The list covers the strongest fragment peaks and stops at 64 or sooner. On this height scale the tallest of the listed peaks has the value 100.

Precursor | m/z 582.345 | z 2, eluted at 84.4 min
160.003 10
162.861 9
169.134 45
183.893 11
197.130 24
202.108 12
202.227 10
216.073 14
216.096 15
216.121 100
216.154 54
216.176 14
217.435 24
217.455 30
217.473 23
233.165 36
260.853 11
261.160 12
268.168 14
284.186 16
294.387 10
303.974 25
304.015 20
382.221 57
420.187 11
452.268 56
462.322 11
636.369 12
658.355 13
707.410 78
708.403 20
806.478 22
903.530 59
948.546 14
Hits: {"LFPVAYNLVK": 0.90}
Modified residues: none
Chemical formula: C58H90N12O13
Calculated monoisotopic mass: 1162.6750 Da
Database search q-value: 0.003
Protein match: SEC14-like lipid-binding 8 (sec14l8, A2BIR0)
Position in protein: 198-207
Observed mass: 1162.675 Da
Stretches of unproven order: L1-F2, Y6-K10
Ion assignments:
| m/z | ion |
|---|---|
| 233.165 | a2 |
| 261.160 | b2 |
| 268.168 | internal PVA |
| 452.268 | y8 2+ |
| 636.369 | y5 |
| 658.355 | internal PVAYNL |
| 707.410 | y6 |
| 806.478 | y7 |
| 903.530 | y8 |

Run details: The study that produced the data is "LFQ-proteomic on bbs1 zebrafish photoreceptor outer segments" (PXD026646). Taxonomy: Danio rerio. Sample conditions: material: photoreceptor outer segments (retina); genotype: wild type sibling; time: adult, 5 months; extract: sucrose gradient enriched outer segments. The digesting enzyme was trypsin. The mass spectrometer used was Q Exactive HF, with HCD as the fragmentation method.